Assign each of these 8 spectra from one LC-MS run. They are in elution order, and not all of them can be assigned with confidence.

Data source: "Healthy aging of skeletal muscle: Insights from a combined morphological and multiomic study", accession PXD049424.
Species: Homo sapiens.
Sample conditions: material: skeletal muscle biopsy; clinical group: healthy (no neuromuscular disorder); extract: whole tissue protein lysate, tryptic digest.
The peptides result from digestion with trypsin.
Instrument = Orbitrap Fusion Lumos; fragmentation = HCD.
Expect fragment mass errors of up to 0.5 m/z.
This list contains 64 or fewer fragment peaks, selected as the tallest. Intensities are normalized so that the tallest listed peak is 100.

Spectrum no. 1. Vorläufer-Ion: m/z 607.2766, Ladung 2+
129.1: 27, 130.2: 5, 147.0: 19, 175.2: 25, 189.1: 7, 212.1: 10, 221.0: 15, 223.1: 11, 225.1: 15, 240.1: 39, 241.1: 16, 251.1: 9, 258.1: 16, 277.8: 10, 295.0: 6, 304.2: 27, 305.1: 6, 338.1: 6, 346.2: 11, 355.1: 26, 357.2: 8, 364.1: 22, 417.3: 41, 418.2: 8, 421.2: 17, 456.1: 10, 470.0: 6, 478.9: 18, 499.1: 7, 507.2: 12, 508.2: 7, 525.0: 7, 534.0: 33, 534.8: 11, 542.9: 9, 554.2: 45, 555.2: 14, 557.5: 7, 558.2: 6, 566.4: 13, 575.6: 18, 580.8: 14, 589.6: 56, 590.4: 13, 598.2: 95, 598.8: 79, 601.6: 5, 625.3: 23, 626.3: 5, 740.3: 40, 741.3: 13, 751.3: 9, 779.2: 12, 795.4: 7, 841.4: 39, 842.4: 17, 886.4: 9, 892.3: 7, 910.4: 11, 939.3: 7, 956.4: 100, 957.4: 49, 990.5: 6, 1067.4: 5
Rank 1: EQDTS(+27.99)AHLER, 0.90
Fragment ions: 175.2 y1 | 240.1 b2-H2O | 258.1 b2 | 304.2 y2 | 355.1 b3-H2O | 417.3 y3 | 418.2 y3 isotope | 421.2 y7++ | 456.1 b4-H2O | 478.9 y8++ | 542.9 y9++ | 554.2 y4 | 555.2 y4 isotope | 598.2 precursor-H2O++ | 625.3 y5 | 626.3 y5 isotope | 740.3 y6 | 741.3 y6 isotope | 841.4 y7 | 842.4 y7 isotope | 892.3 b8-H2O | 910.4 b8 | 939.3 y8-NH3 | 956.4 y8 | 957.4 y8 isotope | 1067.4 y9-NH3

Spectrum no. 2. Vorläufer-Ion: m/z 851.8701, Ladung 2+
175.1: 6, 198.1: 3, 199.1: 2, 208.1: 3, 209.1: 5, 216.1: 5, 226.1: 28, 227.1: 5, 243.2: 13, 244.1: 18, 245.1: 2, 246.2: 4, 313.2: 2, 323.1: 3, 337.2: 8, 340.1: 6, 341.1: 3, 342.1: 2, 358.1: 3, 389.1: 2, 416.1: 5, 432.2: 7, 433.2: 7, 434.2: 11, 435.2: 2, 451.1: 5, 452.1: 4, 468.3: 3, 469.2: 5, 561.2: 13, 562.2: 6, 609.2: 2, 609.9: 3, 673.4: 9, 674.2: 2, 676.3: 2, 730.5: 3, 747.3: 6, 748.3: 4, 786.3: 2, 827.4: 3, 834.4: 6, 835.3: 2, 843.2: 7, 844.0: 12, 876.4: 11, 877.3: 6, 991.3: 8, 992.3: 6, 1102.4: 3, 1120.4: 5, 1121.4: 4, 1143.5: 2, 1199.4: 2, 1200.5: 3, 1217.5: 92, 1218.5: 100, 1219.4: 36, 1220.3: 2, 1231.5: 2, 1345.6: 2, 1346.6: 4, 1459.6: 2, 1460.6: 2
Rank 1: (+27.99)-SQNKPEDEADEWAR, 0.75; else S(+27.99)QNKPEDEADEWAR, 0.10
Fragment ions under the best match: 175.1 y1 | 216.1 a2 | 226.1 b2-H2O | 244.1 b2 | 246.2 y2 | 340.1 b3-H2O | 358.1 b3 | 432.2 y3 | 468.3 b4-H2O | 469.2 b4-NH3 | 561.2 y4 | 562.2 y4 isotope | 609.2 y10++ | 673.4 y11++ | 676.3 y5 | 747.3 y6 | 827.4 b7 | 876.4 y7 | 877.3 y7 isotope | 991.3 y8 | 992.3 y8 isotope | 1102.4 y9-H2O | 1120.4 y9 | 1199.4 y10-H2O | 1200.5 y10-NH3 | 1217.5 y10 | 1345.6 y11

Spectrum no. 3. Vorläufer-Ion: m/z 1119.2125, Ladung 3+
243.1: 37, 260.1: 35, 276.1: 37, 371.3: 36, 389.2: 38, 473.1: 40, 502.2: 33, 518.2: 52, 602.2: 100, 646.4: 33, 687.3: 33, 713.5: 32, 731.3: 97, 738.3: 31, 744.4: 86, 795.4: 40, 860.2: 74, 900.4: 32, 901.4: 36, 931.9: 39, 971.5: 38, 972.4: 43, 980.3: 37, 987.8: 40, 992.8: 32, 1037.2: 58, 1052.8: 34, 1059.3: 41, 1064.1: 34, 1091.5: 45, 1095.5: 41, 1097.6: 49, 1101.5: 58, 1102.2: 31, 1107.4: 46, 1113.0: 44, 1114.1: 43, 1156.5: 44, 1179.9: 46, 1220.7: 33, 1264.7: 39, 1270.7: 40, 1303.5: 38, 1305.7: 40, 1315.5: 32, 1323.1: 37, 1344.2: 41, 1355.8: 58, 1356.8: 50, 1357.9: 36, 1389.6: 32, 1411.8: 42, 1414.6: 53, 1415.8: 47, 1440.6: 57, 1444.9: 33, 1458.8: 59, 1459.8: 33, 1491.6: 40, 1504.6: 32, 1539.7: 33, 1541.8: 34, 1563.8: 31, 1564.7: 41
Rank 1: FKVTGLTEGNEYEFHVM(+15.99)AENAAGVGPASGISR as its M+1 isotope, 0.85
Fragment ions: 276.1 b2 | 646.4 b6 | 687.3 y7 | 744.4 y8 | 900.4 y10 | 971.5 y11 | 1113.0 precursor-H2O+++ | 1156.5 y13 | 1411.8 y27++

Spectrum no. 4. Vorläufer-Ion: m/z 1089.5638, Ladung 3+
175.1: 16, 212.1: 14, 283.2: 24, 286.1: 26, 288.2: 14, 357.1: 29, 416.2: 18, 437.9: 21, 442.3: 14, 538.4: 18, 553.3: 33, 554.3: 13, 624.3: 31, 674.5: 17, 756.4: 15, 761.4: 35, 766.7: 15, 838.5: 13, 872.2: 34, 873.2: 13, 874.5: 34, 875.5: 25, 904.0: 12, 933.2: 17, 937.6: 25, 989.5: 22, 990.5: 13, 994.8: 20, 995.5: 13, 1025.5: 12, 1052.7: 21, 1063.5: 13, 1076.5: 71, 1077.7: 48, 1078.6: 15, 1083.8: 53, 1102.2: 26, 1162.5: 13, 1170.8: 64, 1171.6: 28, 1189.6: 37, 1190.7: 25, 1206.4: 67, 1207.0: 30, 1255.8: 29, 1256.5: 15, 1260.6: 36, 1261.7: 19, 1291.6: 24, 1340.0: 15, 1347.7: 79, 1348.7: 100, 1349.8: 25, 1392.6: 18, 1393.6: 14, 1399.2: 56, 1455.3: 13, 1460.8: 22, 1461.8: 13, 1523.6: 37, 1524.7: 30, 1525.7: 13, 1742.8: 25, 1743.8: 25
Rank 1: VADALTNAVAHVDDMPNALSALSDLHAHKLR as its M+1 isotope, 0.55; else VADALTNAVAHVDDMPN(+0.98)ALSALSDLHAHKLR, 0.20
Fragment ions under the best match: 175.1 y1 | 286.1 b3 | 288.2 y2 | 357.1 b4 | 416.2 y3 | 437.9 y7++ | 553.3 y4 | 554.3 y4 isotope | 624.3 y5 | 674.5 y12++ | 756.4 b8 | 761.4 y6 | 766.7 y14++ | 838.5 b9-NH3 | 872.2 y16++ | 874.5 y7 | 937.6 y17++ | 989.5 y8 | 990.5 y8 isotope | 1052.7 y19++ | 1063.5 b11 | 1076.5 y9 | 1077.7 y9 isotope | 1102.2 y20++ | 1162.5 b12 | 1170.8 y21++ | 1189.6 y10 | 1190.7 y10 isotope | 1206.4 y22++ | 1255.8 y23++ | 1260.6 y11 | 1261.7 y11 isotope | 1291.6 y24++ | 1347.7 y12 | 1392.6 b14 | 1393.6 b14 isotope | 1399.2 y26++ | 1455.3 y27++ | 1460.8 y13 | 1461.8 y13 isotope | 1523.6 b15 | 1524.7 b15 isotope | 1742.8 y16 | 1743.8 y16 isotope

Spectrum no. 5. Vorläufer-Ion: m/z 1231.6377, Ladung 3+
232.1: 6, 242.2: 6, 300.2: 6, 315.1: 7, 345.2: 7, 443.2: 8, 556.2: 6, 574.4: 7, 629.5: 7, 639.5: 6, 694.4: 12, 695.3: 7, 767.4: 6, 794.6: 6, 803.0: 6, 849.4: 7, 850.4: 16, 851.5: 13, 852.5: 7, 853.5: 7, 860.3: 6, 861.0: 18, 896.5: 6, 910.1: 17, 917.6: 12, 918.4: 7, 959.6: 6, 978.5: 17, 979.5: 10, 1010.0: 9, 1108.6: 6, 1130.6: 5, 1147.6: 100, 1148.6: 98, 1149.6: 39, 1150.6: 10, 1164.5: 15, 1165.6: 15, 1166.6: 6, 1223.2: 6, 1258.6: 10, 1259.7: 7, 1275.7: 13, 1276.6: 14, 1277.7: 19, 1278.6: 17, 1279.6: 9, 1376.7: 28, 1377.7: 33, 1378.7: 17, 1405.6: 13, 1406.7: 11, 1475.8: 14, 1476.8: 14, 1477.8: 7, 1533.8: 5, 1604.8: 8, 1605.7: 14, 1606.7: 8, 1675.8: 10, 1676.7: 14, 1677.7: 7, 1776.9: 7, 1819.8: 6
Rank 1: LIHEQDLEWLQQADVVVAEVTQPSLGVGYELGR as its M+1 isotope, 0.85
Fragment ions: 232.1 y2 | 345.2 y3 | 574.4 y11++ | 639.5 b10++ | 694.4 y6 | 695.3 y6 isotope | 767.4 b12++ | 849.4 b7 | 850.4 y8 | 860.3 b14++ | 910.1 b15++ | 959.6 b16++ | 978.5 b8 | 979.5 b8 isotope | 1130.6 y11-NH3 | 1147.6 y11 | 1164.5 b9 | 1258.6 y12-NH3 | 1275.7 y12 | 1277.7 b10 | 1278.6 b10 isotope | 1376.7 y13 | 1377.7 a11 | 1405.6 b11 | 1406.7 b11 isotope | 1475.8 y14 | 1476.8 y14 isotope | 1533.8 b12 | 1604.8 y15 or b13 | 1675.8 y16

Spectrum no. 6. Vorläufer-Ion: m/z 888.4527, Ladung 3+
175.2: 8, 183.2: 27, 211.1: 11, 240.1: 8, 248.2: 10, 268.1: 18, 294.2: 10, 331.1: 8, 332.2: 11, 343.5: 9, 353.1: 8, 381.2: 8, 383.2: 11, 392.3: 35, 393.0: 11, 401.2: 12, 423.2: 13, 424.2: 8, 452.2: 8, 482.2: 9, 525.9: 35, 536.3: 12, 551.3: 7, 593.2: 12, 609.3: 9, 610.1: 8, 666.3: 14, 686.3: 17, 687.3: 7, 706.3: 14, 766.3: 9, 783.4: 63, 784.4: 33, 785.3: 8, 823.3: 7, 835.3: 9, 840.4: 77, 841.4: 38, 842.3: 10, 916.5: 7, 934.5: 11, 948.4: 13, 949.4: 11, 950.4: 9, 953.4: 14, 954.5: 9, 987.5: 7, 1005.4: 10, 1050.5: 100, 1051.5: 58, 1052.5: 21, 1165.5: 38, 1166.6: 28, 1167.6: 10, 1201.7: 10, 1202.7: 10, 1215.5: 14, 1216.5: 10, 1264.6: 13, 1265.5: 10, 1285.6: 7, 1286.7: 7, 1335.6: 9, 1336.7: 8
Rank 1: FGC(+47.98)GPPVEIGPILAVDPLGPPTSPER, 0.75
Fragment ions: 175.2 y1 | 392.3 y7++ | 401.2 y3 | 525.9 y10++ | 686.3 y6 | 687.3 y6 isotope | 706.3 b7 | 766.3 y7-NH3 | 783.4 y7 | 784.4 y7 isotope | 823.3 y8-NH3 | 835.3 b8 | 840.4 y8 | 841.4 y8 isotope | 948.4 b9 | 953.4 y9 | 954.5 y9 isotope | 987.5 b10-H2O | 1005.4 b10 | 1050.5 y10 | 1051.5 y10 isotope | 1165.5 y11 | 1166.6 y11 isotope | 1215.5 b12 | 1216.5 b12 isotope | 1264.6 y12 | 1265.5 y12 isotope | 1335.6 y13 | 1336.7 y13 isotope

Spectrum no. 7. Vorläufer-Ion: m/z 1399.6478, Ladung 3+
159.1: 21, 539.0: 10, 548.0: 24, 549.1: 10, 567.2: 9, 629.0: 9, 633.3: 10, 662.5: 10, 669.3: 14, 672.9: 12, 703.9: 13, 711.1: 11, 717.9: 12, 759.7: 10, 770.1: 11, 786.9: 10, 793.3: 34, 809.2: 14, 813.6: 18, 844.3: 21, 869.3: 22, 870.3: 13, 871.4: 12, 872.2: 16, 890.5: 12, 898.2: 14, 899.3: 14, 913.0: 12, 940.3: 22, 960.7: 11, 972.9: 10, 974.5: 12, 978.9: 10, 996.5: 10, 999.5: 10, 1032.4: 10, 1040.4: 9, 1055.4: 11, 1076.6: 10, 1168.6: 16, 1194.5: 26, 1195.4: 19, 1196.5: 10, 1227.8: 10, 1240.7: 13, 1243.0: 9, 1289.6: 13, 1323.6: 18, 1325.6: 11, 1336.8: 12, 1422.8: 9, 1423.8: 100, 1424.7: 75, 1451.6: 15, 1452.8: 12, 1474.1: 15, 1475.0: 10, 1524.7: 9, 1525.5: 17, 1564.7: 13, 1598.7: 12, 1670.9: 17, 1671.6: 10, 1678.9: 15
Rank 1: DYWTYQGSFTTPPCEECIVWLLLKEPMTVSSDQMAK, 0.90
Fragment ions: 159.1 immonium W | 662.5 y12++ | 711.1 b5-H2O | 1194.5 y11 | 1195.4 y11 isotope | 1323.6 y12 | 1423.8 y25++ | 1451.6 y13 | 1452.8 y13 isotope | 1525.5 y27++ | 1564.7 y14 | 1598.7 y28++ | 1670.9 y30++

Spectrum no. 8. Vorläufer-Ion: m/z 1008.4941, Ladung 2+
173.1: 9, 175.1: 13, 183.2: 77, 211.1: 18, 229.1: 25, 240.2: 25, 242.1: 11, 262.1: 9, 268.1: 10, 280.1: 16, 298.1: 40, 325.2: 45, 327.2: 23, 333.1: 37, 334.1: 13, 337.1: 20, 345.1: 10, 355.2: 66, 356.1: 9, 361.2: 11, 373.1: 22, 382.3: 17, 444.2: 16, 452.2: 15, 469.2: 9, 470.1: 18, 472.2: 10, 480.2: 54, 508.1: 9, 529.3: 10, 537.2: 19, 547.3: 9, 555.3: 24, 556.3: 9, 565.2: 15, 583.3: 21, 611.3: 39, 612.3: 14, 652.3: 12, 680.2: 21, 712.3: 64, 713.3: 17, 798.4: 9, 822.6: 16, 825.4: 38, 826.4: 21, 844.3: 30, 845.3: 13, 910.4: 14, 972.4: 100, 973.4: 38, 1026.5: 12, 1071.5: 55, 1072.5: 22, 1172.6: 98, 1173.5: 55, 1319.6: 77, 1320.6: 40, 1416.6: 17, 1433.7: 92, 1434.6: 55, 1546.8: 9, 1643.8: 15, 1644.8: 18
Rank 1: (+27.99)-EASGPINFTVFLTMFGEK, 0.25; else EAS(+27.99)GPINFTVFLTMFGEK, 0.05
Fragment ions under the best match: 211.1 b2-H2O | 229.1 b2 | 298.1 b3-H2O | 333.1 y3 | 345.1 a4 | 355.2 b4-H2O | 356.1 b4-H2O isotope | 373.1 b4 | 452.2 b5-H2O | 470.1 b5 | 480.2 y4 | 555.3 a6 | 565.2 b6-H2O | 583.3 b6 | 611.3 y5 | 612.3 y5 isotope | 680.2 b7-NH3 | 712.3 y6 | 713.3 y6 isotope | 822.6 y14++ | 825.4 y7 | 844.3 b8 | 845.3 b8 isotope | 972.4 y8 | 973.4 y8 isotope | 1026.5 b10-H2O | 1071.5 y9 | 1072.5 y9 isotope | 1172.6 y10 | 1173.5 y10 isotope | 1319.6 y11 | 1320.6 y11 isotope | 1416.6 y12-NH3 | 1433.7 y12 | 1434.6 y12 isotope | 1546.8 y13 | 1643.8 y14 | 1644.8 y14 isotope